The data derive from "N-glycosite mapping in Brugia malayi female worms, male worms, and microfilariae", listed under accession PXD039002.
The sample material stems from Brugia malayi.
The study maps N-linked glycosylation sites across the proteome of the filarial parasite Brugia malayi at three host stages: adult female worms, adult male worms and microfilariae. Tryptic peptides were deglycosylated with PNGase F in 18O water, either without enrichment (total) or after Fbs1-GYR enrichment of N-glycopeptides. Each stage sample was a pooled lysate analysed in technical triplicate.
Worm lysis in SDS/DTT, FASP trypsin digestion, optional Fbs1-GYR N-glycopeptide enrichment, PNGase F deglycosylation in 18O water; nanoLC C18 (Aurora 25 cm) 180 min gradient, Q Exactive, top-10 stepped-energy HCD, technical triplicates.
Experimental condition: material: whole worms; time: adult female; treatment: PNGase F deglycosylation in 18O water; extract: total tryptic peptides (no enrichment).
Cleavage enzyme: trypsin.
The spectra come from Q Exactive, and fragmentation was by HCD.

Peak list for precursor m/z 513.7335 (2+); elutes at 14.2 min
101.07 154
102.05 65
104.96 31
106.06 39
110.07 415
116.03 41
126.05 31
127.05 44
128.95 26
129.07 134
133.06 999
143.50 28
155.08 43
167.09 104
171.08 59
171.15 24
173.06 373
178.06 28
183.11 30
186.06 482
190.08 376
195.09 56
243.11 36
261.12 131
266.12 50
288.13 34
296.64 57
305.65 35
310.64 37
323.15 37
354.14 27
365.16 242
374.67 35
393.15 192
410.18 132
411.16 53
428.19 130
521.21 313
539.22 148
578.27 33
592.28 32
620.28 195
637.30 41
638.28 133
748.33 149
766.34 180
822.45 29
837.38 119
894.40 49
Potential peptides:
- ESGHQVQAGN	very high
Chemical formula: C40H63N15O17 | Calculated monoisotopic mass: 1025.4526 Da | Precursor error: -0.2 ppm | Backbone bonds with an ion: 6 of 9 | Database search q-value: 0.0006 | From protein: T-complex protein 1 subunit gamma (bma-cct-3, A0A0K0IYP4) | Neutral mass: 1025.452 Da | Specificity: one end was not made by the enzyme
Assignments:
y1+ 133.06
y2+ 190.08
y3+ 261.12
b4+ 411.16
b5+ 539.22
b6+ 638.28
b7+ 766.34
b8+ 837.38
b9+ 894.40
y1-NH3+ 116.03
y2-NH3+ 173.06
y3-H2O+ 243.11
b4-H2O+ 393.15
b5-H2O+ 521.21
b6-H2O+ 620.28
b6-H2O++ 310.64
b7-H2O+ 748.33
b7-H2O++ 374.67
a1+ 102.05
internal AG 129.07
internal GH-CO 167.09
internal GH 195.09
internal HQ 266.12
internal GHQ 323.15
internal SGHQ 410.18
imm(Q) 101.07
imm(H) 110.07